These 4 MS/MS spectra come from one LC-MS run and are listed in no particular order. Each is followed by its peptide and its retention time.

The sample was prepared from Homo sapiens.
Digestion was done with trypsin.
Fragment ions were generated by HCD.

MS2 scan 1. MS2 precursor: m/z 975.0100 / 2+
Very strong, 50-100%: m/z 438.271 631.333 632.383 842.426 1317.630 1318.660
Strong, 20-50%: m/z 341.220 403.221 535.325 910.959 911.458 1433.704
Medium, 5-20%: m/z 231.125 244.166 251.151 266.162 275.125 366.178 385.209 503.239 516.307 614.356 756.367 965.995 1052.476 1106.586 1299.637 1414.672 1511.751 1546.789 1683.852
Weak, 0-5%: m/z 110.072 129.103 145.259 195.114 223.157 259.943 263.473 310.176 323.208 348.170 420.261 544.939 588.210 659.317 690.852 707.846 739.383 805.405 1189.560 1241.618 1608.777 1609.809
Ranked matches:
  KHHLDPDTELMPPPPPK, confident
Assigned peaks: y2 +PK at 244.166, y3 +P at 341.220, y4 +P at 438.271, y5 +P at 535.325, y6 +P at 632.383, y10 at 1106.586, y12 +PD at 1318.660, y13 +D at 1433.704, y14 +L at 1546.789, y15 +H at 1683.852, y15^2+ at 842.426, y16^2+ +H at 910.959, b2 +KH at 266.162, b3 +H at 403.221, b4 +L at 516.307, b5 +D at 631.333, b11 at 1317.630, b11^2+ at 659.317, b12 +P at 1414.672, b12^2+ at 707.846, b13 +P at 1511.751, b13^2+ at 756.367, b14 +P at 1608.777, y1-H2O at 129.103, y3-H2O at 323.208, y4-H2O at 420.261, b3-H2O at 385.209, p-H2O^2+ at 965.995, int(PP) at 195.114, int(HL-CO) at 223.157, int(HL) at 251.151, int(HH) at 275.125, int(HLD) at 366.178, int(HHLD) at 503.239, Imm-H at 110.072, y16^2+ 13C at 911.458
Retention time: 38.3 min

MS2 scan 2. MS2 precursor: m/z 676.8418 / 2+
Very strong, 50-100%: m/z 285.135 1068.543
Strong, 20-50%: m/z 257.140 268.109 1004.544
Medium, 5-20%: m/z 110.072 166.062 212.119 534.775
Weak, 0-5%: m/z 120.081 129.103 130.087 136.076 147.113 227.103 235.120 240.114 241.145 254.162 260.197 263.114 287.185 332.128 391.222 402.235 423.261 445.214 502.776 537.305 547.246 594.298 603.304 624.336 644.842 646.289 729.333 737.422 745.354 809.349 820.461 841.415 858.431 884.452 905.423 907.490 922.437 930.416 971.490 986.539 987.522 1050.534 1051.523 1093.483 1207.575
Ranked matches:
  FHPSM[Oxidation]LSNYLK, confident
Assigned peaks: y1 +K at 147.113, y2 +L at 260.197, y3 +Y at 423.261, y4 +N at 537.305, y5 +S at 624.336, y6 +L at 737.422, y7 +M[Oxidation] at 884.452, y8 +S at 971.490, y9 +P at 1068.543, y9^2+ at 534.775, y10^2+ +H at 603.304, b2 +FH at 285.135, b8 at 930.416, b9 +Y at 1093.483, b9^2+ at 547.246, y1-H2O at 129.103, y1-NH3 at 130.087, y7-CH4SO at 820.461, y8-CH4SO at 907.490, y9-CH4SO at 1004.544, y9-H2O at 1050.534, y9-NH3 at 1051.523, y9-CH4SO^2+ at 502.776, y10-H2O^2+ at 594.298, a2 at 257.140, p-CH4SO^2+ at 644.842, int(HP) at 235.120, int(PSM[Oxidation]) at 332.128, int(PSM[Oxidation]L) at 445.214, int(PSM[Oxidation]LSN) at 646.289, Imm-H at 110.072, Imm-F at 120.081, Imm-Y at 136.076
Retention time: 44.3 min

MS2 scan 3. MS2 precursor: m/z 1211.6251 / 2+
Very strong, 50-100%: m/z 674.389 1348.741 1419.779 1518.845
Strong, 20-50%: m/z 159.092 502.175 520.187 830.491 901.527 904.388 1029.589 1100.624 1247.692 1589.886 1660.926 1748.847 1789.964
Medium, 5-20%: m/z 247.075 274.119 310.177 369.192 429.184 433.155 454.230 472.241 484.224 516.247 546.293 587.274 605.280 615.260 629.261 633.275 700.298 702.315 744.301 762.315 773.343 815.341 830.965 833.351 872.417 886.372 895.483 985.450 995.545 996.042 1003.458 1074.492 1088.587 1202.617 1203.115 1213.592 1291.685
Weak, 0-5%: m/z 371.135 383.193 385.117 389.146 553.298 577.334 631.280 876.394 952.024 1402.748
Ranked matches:
  MDWSIEAAVATFAQARPPGIYK, confident
Assigned peaks: y2 +YK at 310.177, y5 +PGI at 577.334, y6 +P at 674.389, y7 +R at 830.491, y8 +A at 901.527, y9 +Q at 1029.589, y10 +A at 1100.624, y11 +F at 1247.692, y12 +T at 1348.741, y13 +A at 1419.779, y14 +V at 1518.845, y15 +A at 1589.886, y16 +A at 1660.926, y16^2+ at 830.965, y17 +E at 1789.964, y17^2+ at 895.483, y18^2+ +I at 952.024, y19^2+ +S at 995.545, y20^2+ +W at 1088.587, b2 +MD at 247.075, b3 +W at 433.155, b4 +S at 520.187, b5 +I at 633.275, b6 +E at 762.315, b7 +A at 833.351, b8 +A at 904.388, b9 +V at 1003.458, b10 +A at 1074.492, b16 at 1748.847, y13-NH3 at 1402.748, b4-H2O at 502.175, b5-H2O at 615.260, b6-H2O at 744.301, b7-H2O at 815.341, b8-H2O at 886.372, b9-H2O at 985.450, a5 at 605.280, a8 at 876.394, p-H2O^2+ at 1202.617, p-NH3^2+ at 1203.115, int(WS) at 274.119, int(DWS-H2O) at 371.135, int(DWS) at 389.146, int(WSIE) at 516.247, Imm-W at 159.092, y19^2+ 13C at 996.042
Retention time: 62.0 min

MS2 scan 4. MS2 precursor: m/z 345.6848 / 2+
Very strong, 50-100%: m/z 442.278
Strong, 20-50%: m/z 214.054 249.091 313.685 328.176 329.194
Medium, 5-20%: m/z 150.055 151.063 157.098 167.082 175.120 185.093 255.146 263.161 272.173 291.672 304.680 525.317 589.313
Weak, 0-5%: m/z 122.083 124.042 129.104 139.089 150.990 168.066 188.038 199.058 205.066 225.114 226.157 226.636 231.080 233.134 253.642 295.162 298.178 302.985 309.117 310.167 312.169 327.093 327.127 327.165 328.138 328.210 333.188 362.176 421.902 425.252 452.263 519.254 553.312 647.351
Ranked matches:
  TM[Oxidation]LGPR, confident
Assigned peaks: y1 +R at 175.120, y2 +P at 272.173, y3 +G at 329.194, y4 +L at 442.278, y5 +M[Oxidation] at 589.313, y5^2+ at 295.162, b2 +TM[Oxidation] at 249.091, b3 +L at 362.176, y2-NH3 at 255.146, y3-NH3 at 312.169, y4-NH3 at 425.252, y5-CH4SO at 525.317, y5-CH4SO^2+ at 263.161, b2-CH4SO at 185.093, b2-H2O at 231.080, b3-CH4SO at 298.178, p-CH4SO^2+ at 313.685
Retention time: 29.1 min